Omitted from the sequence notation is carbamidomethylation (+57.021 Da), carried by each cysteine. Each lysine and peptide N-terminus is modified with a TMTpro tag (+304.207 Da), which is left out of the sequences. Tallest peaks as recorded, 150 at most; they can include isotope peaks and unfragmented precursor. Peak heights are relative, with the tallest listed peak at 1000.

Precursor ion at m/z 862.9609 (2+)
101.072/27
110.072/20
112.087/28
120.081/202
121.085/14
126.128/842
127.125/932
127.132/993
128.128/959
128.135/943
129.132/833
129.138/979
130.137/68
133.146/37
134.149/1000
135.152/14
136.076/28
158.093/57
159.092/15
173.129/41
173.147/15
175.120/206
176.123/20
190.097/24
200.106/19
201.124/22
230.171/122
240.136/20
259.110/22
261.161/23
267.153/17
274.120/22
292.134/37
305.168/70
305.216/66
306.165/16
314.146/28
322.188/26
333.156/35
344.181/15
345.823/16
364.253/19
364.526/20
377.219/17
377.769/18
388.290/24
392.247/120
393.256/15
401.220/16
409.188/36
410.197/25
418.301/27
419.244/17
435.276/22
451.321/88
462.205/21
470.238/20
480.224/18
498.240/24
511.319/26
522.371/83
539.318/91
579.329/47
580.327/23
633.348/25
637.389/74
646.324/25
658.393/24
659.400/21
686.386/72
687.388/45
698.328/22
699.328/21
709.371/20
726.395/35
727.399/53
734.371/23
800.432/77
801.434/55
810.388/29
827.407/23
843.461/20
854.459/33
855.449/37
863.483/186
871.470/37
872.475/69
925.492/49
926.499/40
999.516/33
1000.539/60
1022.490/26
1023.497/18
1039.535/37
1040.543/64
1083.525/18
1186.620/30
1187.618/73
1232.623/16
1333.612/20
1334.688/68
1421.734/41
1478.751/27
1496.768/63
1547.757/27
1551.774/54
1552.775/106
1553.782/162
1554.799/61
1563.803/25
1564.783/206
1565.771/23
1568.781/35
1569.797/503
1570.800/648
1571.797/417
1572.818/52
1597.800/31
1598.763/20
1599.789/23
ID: SFFNAQFGSLFR
Chance of being right: 0.99
Could also be: none in contention
Mods: only the fixed ones
Mass error: +3.8 ppm
Protein match: 5'-nucleotidase domain-containing protein 3 (Nt5dc3, Q3UHB1)
Protein's organism: Mus musculus
Measured neutral mass: 1723.907 Da
Residues the ladder does not order: G8-S9
Marked peaks: reporter ion (134.149) | reporter ion (127.132) | reporter ion (129.138) | reporter ion (128.128) | reporter ion (128.135) | reporter ion (127.125) | reporter ion (126.128) | reporter ion (129.132) | y1 (175.120) | F immonium (120.081) | b1 (392.247) | b2 (539.318) | b4 (800.432) | b3 (686.386) | reporter ion (130.137) | whole tag (305.216) | y1-NH3 (158.093) | b4 isotope (801.434) | y8 (925.492) | y5 (579.329) | b3 isotope (687.388) | y8 isotope (926.499) | b5 (871.470) | reporter ion (133.146) | y9 (1039.535) | internal-FFN (409.188) | internal-FNA (333.156) | y6 (726.395) | y7 (854.459) | b6 (999.516) | y10 (1186.620) | R-NH3 immonium (112.087) | internal-NAQ (314.146) | Q immonium (101.072) | y2 (322.188) | a2 (511.319) | a3 (658.393) | y5 isotope (580.327) | y3 (435.276) | y6-NH3 (709.371) | y1 isotope (176.123) | a1 (364.253) | internal-FFNA (480.224) | reporter ion (135.152) | F immonium isotope (121.085)

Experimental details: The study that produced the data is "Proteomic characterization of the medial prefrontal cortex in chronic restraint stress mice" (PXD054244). Biological source: Mus musculus. Sample conditions: material: medial prefrontal cortex. Digestion of the proteins employed trypsin. The experiment used Orbitrap Fusion Lumos as its mass spectrometer.